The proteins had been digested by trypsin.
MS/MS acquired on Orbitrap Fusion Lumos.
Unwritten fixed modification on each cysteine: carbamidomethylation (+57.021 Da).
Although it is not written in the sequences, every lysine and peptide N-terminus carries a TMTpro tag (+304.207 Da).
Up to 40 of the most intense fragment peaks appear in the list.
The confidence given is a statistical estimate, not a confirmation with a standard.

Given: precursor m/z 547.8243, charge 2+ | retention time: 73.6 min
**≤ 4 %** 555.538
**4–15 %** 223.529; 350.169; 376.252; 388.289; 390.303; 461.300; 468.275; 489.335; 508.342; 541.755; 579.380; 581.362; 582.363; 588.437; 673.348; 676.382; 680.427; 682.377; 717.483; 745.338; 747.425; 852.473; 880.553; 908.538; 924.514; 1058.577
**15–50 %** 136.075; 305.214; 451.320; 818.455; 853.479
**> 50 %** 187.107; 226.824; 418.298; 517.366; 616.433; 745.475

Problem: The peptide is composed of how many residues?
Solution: It contains 7 residues.

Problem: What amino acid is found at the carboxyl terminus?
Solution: Residue: alanine (A).

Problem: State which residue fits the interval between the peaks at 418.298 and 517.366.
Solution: The observed gap, 99.068, agrees with the residue mass of valine (V), 99.068.

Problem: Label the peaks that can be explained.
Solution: y2 +PA at 187.107; y3 +Y at 350.169; b1 +L at 418.298; b2 +V at 517.366; b3 +V at 616.433; b4 +E at 745.475; b5 +Y at 908.538; a1 at 390.303; a3 at 588.437; a4 at 717.483; imm Y at 136.075; cleaved tag at 305.214

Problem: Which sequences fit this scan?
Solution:
#1 LVVEYPA: 95%

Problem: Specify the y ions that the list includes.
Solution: y2 and y3.

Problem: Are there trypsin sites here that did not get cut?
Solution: No missed sites.

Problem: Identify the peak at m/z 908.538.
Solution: The peak at m/z 908.538 is assigned to b5, which represents the first 5 residues (LVVEY), charge 1+.

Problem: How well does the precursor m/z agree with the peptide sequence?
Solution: theoretical_mz=547.8245; error=-0.3 ppm.